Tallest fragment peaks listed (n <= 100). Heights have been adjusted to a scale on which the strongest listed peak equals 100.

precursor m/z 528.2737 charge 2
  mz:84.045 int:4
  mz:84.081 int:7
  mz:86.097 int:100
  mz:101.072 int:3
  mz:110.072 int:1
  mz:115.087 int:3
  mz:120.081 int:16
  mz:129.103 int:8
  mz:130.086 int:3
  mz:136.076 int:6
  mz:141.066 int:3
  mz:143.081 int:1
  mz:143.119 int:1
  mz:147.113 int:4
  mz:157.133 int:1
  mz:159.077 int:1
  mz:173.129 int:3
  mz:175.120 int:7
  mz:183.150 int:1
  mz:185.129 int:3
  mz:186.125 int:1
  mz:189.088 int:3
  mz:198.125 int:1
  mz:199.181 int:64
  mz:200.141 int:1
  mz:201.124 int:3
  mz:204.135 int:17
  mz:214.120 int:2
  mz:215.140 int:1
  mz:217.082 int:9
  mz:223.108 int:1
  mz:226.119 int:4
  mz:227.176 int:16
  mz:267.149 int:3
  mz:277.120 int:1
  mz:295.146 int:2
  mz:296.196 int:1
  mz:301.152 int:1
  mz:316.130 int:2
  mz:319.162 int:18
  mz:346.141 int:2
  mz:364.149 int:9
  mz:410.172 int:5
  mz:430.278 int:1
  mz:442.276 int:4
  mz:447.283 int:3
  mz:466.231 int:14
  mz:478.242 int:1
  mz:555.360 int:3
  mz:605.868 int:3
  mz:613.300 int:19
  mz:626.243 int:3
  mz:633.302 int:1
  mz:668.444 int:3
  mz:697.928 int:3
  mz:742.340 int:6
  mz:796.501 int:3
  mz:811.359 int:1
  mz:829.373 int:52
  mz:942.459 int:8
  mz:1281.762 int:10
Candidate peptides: {"LLSEFFDGK": "secure, 99%"}
Modified residues: none; Elemental formula: C50H74N10O15; Calculated monoisotopic mass: 1054.5335 Da; Matched intensity: 83%
Annotated peaks: y1 at 147.113 | y2 at 204.135 | y3 at 319.162 | y4 at 466.231 | y5 at 613.300 | y6 at 742.340 | y7 at 829.373 | y8 at 942.459 | b2 at 227.176 | y1-H2O at 129.103 | y1-NH3 at 130.086 | y2-H2O at 186.125 | y3-H2O at 301.152 | y7-H2O at 811.359 | b3-H2O at 296.196 | a2 at 199.181 | LS-CO internal at 173.129 | SE-CO internal at 189.088 | LS internal at 201.124 | SE internal at 217.082 | FF-CO internal at 267.149 | EF internal at 277.120 | FF internal at 295.146 | SEF-H2O internal at 346.141 | SEF internal at 364.149 | FFD internal at 410.172 | immonium E-H2O at 84.045 | immonium K-NH3 at 84.081 | immonium L/I at 86.097 | immonium F at 120.081

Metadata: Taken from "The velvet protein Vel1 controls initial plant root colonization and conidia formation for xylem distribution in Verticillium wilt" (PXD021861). Species of origin: Verticillium dahliae JR2. The sample: strain: JR2; material: mycelium; medium: potato dextrose medium; time: 72 h growth; extract: GFP-Trap affinity pull-down. The peptides result from digestion with trypsin. Measured on Q Exactive HF. Multiply charged fragments may be listed at their singly charged m/z, since the data were charge-deconvoluted.